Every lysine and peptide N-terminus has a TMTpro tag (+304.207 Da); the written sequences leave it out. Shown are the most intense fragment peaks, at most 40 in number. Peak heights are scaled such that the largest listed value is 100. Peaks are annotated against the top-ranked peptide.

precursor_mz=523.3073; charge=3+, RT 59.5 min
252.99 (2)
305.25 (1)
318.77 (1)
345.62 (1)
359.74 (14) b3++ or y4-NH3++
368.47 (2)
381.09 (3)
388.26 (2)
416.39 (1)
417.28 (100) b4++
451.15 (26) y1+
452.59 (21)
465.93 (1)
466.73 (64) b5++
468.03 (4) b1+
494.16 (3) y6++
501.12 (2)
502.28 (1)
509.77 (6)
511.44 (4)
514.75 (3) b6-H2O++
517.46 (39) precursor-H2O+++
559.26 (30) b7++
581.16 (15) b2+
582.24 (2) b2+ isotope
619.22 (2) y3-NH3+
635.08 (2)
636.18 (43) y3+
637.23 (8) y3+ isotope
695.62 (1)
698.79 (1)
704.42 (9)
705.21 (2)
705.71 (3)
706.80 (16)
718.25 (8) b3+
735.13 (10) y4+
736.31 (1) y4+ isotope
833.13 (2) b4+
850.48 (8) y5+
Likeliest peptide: YIHDVNAK
Probability: 0.99
Alternatives: none close
PTMs: only the fixed ones; Error: -0.9 ppm; Matched intensity: 82%; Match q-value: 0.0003; Source protein: Gp29.2 (29.2, B6V2J1); Order not shown by the fragments: N6-A7

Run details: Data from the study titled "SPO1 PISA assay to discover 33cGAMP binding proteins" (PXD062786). Material from Bacillus phage SPO1 was analysed. Sample conditions: material: phage-infected cell lysate; extract: soluble protein after heat treatment (PISA); multiplexed conditions: buffer control, 3′3′-cGAMP 200 µM, 3′3′-cGG 200 µM; heat gradient 48–58 °C. Digestion of the proteins employed trypsin. Instrument and fragmentation method: Orbitrap Eclipse, CID. Fragment masses are of low resolution, good to about 0.5 m/z.